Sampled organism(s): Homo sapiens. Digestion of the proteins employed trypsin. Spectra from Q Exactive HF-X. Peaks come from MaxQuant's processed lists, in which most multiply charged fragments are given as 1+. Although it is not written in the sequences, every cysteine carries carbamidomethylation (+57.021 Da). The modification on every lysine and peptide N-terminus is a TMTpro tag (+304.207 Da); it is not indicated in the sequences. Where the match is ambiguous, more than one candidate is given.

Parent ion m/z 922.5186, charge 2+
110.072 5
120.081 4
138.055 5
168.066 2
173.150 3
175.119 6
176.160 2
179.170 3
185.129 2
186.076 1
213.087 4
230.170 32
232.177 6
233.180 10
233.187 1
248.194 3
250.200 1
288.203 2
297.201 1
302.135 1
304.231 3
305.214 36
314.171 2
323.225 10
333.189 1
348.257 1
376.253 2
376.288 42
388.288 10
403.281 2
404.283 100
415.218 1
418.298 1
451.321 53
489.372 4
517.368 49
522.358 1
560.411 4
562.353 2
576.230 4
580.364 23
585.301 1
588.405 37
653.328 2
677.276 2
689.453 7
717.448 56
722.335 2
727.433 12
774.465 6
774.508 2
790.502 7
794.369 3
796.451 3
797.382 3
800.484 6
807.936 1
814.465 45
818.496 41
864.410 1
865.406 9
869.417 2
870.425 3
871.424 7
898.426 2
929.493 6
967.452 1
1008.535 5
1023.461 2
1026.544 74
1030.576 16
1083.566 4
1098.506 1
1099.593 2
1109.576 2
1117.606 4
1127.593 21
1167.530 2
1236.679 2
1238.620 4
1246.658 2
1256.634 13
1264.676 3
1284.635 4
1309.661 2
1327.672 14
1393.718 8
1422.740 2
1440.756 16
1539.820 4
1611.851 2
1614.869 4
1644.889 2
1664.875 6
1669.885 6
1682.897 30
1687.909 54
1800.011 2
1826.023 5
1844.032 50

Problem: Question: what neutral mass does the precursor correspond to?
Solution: 1843.023 Da, obtained as 2 × (m/z − 1.00728).

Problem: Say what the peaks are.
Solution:
451.321	y1
580.364	y2
727.433	y3
814.465	y4
929.493	y5
1026.544	y6
1127.593	y7
1256.634	y8
1327.672	y9
1440.756	y10
404.283	b1
517.368	b2
588.405	b3
717.448	b4
818.496	b5
1030.576	b7
1117.606	b8
1264.676	b9
1393.718	b10
562.353	y2-H2O
796.451	y4-H2O
1008.535	y6-H2O
1109.576	y7-H2O
1238.620	y8-H2O
1309.661	y9-H2O
1422.740	y10-H2O
800.484	b5-H2O
1099.593	b8-H2O
1246.658	b9-H2O
376.288	a1
489.372	a2
560.411	a3
689.453	a4
790.502	a5
1236.679	a9
1844.032	p
185.129	LA internal
213.087	PD internal
302.135	AET internal
314.171	LAE internal
415.218	LAET internal
576.230	PDSFE internal
120.081	F immonium
305.214	intact tag

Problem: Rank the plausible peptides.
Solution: VLAETPDSFEK 0.99